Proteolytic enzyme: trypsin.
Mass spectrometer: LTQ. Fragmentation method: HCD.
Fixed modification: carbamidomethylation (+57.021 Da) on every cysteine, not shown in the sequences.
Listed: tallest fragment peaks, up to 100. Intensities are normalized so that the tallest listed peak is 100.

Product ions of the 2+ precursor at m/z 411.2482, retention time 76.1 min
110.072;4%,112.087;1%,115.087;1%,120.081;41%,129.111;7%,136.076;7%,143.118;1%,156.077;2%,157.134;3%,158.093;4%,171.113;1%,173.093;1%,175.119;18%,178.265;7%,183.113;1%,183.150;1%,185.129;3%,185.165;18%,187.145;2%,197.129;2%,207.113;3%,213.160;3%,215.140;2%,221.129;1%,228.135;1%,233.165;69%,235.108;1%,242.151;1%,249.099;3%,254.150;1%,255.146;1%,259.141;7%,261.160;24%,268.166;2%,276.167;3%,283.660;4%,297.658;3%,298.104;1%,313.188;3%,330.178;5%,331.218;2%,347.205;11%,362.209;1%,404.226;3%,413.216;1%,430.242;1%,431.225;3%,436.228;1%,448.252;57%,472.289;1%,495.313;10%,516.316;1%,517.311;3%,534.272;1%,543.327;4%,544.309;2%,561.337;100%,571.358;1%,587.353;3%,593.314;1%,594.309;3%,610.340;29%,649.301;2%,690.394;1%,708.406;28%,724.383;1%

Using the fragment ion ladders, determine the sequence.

With a charge of 2+, the precursor at m/z 411.2482 amounts to 820.482 Da as a neutral molecule.

The y ions, taken from the C-terminus, build up from water plus a proton (19.018):
y1 175.119: +156.101 = R
y2 276.167: +101.048 = T
y3 347.205: +71.038 = A
y4 448.252: +101.047 = T
y5 561.337: +113.085 = L/I
y6 708.406: +147.069 = F
MH+ minus the last y ion: 113.08 = L/I

The peptide LFITATR is the match, with a theoretical mass of 820.481 Da. The steps do not tell L from I, so the letters chosen there are not shown by the ladders.

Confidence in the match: almost certain, 99%
Matched peaks:
112.087,Imm-R-NH3
120.081,Imm-F
158.093,y_1-NH3
173.093,int. TA
175.119,y_1
187.145,int. IT-CO
197.129,int. IT-H2O
215.140,int. IT
233.165,a_2
259.141,y_2-NH3
261.160,b_2
276.167,y_2
330.178,y_3-NH3
347.205,y_3
362.209,int. FIT
430.242,y_4-H2O
431.225,y_4-NH3
448.252,y_4
543.327,y_5-H2O
544.309,y_5-NH3
561.337,y_5
690.394,y_6-H2O
708.406,y_6